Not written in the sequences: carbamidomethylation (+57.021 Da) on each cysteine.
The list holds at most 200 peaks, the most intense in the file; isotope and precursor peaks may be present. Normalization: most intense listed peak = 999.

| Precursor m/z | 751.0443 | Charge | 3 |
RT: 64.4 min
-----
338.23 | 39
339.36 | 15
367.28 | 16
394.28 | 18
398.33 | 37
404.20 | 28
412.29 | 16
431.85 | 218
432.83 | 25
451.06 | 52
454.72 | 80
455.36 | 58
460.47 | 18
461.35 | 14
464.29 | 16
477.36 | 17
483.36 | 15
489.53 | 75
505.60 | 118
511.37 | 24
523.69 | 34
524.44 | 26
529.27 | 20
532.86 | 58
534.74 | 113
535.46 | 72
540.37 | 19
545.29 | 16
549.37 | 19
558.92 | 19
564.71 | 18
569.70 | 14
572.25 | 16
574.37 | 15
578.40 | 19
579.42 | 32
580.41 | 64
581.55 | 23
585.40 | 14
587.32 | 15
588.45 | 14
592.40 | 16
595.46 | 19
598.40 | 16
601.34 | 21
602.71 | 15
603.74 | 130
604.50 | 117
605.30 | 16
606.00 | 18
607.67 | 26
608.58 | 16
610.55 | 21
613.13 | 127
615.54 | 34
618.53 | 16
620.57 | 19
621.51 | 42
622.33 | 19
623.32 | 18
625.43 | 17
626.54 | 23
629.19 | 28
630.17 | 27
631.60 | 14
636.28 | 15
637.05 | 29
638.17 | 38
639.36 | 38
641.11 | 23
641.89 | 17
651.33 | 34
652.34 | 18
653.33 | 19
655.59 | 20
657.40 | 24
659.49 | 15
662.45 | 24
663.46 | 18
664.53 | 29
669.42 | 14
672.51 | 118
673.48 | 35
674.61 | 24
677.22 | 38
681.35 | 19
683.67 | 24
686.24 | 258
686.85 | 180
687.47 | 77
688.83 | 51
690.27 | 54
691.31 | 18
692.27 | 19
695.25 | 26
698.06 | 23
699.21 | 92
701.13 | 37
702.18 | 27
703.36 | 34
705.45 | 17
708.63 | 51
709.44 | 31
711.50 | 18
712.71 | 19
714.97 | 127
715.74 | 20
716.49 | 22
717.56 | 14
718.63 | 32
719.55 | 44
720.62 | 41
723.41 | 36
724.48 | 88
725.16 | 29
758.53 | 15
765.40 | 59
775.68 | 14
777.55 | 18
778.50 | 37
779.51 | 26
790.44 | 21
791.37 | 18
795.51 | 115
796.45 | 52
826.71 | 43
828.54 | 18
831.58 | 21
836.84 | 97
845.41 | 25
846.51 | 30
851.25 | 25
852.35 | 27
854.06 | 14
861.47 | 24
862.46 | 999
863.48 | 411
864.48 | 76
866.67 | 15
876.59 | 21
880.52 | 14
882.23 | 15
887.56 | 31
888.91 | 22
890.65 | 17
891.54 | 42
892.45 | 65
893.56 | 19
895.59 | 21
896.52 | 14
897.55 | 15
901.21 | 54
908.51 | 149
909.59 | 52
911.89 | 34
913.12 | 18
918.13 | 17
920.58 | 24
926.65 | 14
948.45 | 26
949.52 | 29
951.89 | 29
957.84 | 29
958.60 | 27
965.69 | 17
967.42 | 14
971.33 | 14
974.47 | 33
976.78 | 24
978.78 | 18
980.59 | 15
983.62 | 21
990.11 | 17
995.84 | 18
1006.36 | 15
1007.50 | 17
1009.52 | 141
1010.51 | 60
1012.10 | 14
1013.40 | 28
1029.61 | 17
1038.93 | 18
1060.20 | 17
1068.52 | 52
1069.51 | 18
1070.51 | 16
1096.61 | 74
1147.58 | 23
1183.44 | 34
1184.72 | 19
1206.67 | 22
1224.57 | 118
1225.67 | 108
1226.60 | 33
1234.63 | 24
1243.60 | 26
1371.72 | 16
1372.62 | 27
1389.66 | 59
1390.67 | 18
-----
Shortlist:
1) NPSLVNVALCSSFPNAEIYR, probability 99%
Molecular formula: C99H155N27O31S
Calculated monoisotopic mass: 2250.1103 Da
Precursor error: +0.3 ppm
Explained intensity: 42%
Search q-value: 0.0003
From protein: N-acetylglucosamine-6-phosphate deacetylase-like protein (TCDM_01242, V5C012)
Protein positions: 249-268
Organism: Trypanosoma cruzi
Measured neutral mass: 2250.111 Da
Order taken from the database: N1-V5, N6-V7, E17-I18, Y19-R20
Assigned peaks:
ion	m/z
y2+	338.23
y7++	431.85
b9++	454.72
y8++	505.60
b5+	511.37
b10++	534.74
y4+	580.41
y4+ M+1	581.55
b12-H2O++	613.13
y5+	651.33
y5+ M+1	652.34
y11++	672.51
b7+	724.48
y6+	765.40
b8+	795.51
b8+ M+1	796.45
b16++	836.84
y7+	862.46
y7+ M+1	863.48
b9-NH3+	891.54
b9+	908.51
b9+ M+1	909.59
y8+	1009.52
y8+ M+1	1010.51
b10+	1068.52
b10+ M+1	1069.51
y9+	1096.61
b12-H2O+	1224.57
b12-H2O+ M+1	1225.67
b13+	1389.66
b13+ M+1	1390.67

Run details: The sample analysed here came from Trypanosoma cruzi Dm28c. Conditions of this sample: strain: Dm28c; treatment: pull-down bait TcSub2. Proteolysis was carried out with trypsin. The instrument was LTQ Orbitrap XL ETD. Low-resolution MS/MS; allow 0.5 m/z on fragment masses.